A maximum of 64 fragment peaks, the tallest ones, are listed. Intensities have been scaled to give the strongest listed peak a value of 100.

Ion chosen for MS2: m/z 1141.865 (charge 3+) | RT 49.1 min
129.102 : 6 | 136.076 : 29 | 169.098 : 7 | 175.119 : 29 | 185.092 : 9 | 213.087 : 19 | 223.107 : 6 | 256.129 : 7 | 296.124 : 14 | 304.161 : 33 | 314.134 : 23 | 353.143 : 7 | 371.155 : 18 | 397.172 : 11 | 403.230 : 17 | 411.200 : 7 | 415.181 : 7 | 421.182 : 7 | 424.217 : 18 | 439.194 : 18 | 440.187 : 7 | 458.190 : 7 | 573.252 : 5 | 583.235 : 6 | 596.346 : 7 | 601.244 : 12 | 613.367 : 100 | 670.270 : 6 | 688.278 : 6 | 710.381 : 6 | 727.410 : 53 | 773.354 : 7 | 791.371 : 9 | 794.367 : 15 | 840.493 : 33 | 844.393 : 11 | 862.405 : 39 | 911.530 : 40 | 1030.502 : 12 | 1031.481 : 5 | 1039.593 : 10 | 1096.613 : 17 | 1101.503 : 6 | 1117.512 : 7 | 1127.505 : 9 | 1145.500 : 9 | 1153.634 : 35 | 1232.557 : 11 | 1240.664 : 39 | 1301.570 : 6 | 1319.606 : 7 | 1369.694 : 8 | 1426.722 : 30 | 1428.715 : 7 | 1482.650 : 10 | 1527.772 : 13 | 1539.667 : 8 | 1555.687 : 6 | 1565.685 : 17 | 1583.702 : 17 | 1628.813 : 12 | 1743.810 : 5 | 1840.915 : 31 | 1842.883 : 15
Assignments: 136.076 [immonium Y] | 169.098 [int(AP)] | 175.119 [y1] | 185.092 [int(PD-CO)] | 213.087 [int(PD)] | 256.129 [int(PGT)] | 296.124 [int(TPD-H2O)] | 304.161 [y2] | 314.134 [int(TPD)] | 371.155 [int(PASN[Deamidated])] | 403.230 [y3] | 411.200 [a4] | 415.181 [int(TPDT)] | 421.182 [b4-H2O] | 424.217 [int(PPGTA)] | 439.194 [b4] | 458.190 [int(PASN[Deamidated]S)] | 596.346 [y5-NH3] | 601.244 [int(PDTTGE)] | 613.367 [y5] | 710.381 [y6-NH3] | 727.410 [y6] | 773.354 [b8-H2O] | 791.371 [b8] | 840.493 [y7] | 844.393 [b9-H2O] | 862.405 [b9] | 911.530 [y8] | 1030.502 [b11] | 1039.593 [y9] | 1096.613 [y10] | 1153.634 [y11] | 1232.557 [b13] | 1240.664 [y12] | 1301.570 [b14-H2O] | 1369.694 [y13] | 1426.722 [y14] | 1482.650 [b15] | 1527.772 [y15] | 1565.685 [b16-H2O] | 1583.702 [b16] | 1628.813 [y16] | 1840.915 [y18]
Best match: AETHPPGTAPASN[Deamidated]SYTPDTTGESGGQALNPLVER
Chance of being right: 95%
Other contenders: n/a
Calculated monoisotopic mass: 3422.5862 Da
Bonds covered: 22 of 33
From protein: Uncharacterized protein (CNMCM8927_006327, A0AAN5YRN0)
Residues whose order the peaks leave open: A1-H4, P5-T8, P10-A11, S12-N13, S14-Y15, P17-D18, P30-L31

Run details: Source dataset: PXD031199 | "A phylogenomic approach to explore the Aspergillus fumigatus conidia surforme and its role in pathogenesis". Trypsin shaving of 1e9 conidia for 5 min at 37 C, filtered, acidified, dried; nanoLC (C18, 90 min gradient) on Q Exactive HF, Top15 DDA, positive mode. Recorded for this sample: material: conidial surface peptides (trypsin shaving); medium: potato dextrose agar. The proteins were cleaved with trypsin. Run on Q Exactive HF.